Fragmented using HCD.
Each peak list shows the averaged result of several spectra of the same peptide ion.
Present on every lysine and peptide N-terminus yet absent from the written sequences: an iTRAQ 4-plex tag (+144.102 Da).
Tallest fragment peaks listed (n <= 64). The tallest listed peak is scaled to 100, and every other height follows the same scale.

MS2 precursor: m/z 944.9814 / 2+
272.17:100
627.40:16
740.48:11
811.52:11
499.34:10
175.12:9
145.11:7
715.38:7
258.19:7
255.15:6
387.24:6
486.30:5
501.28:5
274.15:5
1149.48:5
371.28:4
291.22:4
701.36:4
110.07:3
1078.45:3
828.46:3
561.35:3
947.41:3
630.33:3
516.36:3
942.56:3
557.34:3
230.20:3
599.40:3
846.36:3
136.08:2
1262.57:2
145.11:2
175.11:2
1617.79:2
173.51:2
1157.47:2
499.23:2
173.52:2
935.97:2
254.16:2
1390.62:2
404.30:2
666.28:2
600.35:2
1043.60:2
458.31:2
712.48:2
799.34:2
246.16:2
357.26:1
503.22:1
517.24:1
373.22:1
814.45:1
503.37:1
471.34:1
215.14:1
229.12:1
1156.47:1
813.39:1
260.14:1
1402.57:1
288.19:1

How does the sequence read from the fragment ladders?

The precursor is at m/z 944.9814, its charge is 2+, and its neutral mass is 1887.948 Da.

The y ions, taken from the C-terminus, build up from water plus a proton (19.018):
y1 175.12: +156.10 = R
y2 272.17: +97.05 = P
y(n) 846.36: +574.19 = residues left unassigned
y(n) 947.41: +101.05 = T
y(n) 1078.45: +131.04 = M
y(n) 1149.48: +71.03 = A
y(n) 1262.57: +113.09 = L/I
y(n) 1390.62: +128.05 = Q
Taking the last y ion from MH+ leaves 498.34 = residues left unassigned

From the N-terminus, the b series, with one proton (1.007) as its origin:
b1 258.19: +257.18 = L/I with the terminal +144.10
b2 371.28: +113.09 = L/I
b3 499.34: +128.06 = Q
b4 627.40: +128.06 = Q
b5 740.48: +113.08 = L/I
b6 811.52: +71.04 = A
b7 942.56: +131.04 = M
b8 1043.60: +101.04 = T
b(n) 1617.79: +574.19 = residues left unassigned
From the final b ion to the full peptide (MH+, water subtracted): 253.15 = a gap that fits P + R (order open)

Combined: LLQQLAMT<574.19>PR. These steps give only the mass of each gap. L stands for leucine or isoleucine, which have the same mass.

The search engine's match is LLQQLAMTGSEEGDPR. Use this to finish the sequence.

The gap of 574.19 is GSEEGD, calculated 574.187.
Its calculated mass is 1887.948 Da, and the precursor gives 1887.948.

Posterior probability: 99%
Ions assigned:
- 175.12: y1
- 272.17: y2
- 846.36: y8
- 947.41: y9
- 1078.45: y10
- 1149.48: y11
- 1262.57: y12
- 1390.62: y13
- 258.19: b1
- 371.28: b2
- 499.34: b3
- 627.40: b4
- 740.48: b5
- 811.52: b6
- 942.56: b7
- 1043.60: b8
- 1617.79: b14
- 254.16: y2-H2O
- 255.15: y2-NH3
- 230.20: a1
- 471.34: a3
- 599.40: a4
- 712.48: a5
- 935.97: p-H2O++
- 145.11: intact tag